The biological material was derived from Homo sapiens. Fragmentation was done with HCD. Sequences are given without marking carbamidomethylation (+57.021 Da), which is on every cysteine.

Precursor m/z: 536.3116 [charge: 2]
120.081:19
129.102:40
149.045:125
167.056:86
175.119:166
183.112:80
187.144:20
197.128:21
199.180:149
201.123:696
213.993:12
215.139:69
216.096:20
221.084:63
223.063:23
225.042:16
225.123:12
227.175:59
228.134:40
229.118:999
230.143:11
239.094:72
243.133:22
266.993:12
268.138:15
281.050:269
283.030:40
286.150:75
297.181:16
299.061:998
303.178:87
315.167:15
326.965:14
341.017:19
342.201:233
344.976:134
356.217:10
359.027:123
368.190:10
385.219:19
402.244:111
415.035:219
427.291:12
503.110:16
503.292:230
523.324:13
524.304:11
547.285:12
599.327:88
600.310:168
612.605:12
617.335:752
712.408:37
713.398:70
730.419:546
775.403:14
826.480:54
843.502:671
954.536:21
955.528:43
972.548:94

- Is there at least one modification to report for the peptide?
  None.

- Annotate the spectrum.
  175.12 y1
199.18 int LL-28
201.12 a2
215.14 int EL-28
216.10 int NT
225.12 int EL-18
227.18 int LL
228.13 int LN
229.12 b2
243.13 int EL
286.15 y2-17
303.18 y2
315.17 int NTV
342.20 b3
356.22 int ELL
385.22 y3-17
402.24 y3
503.29 y4
599.33 y5-18
600.31 y5-17
617.34 y5
712.41 y6-18
713.40 y6-17
730.42 y6
826.48 y7-17
843.50 y7
954.54 y8-18
972.55 y8

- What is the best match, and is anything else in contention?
  VELLNTVQR 99%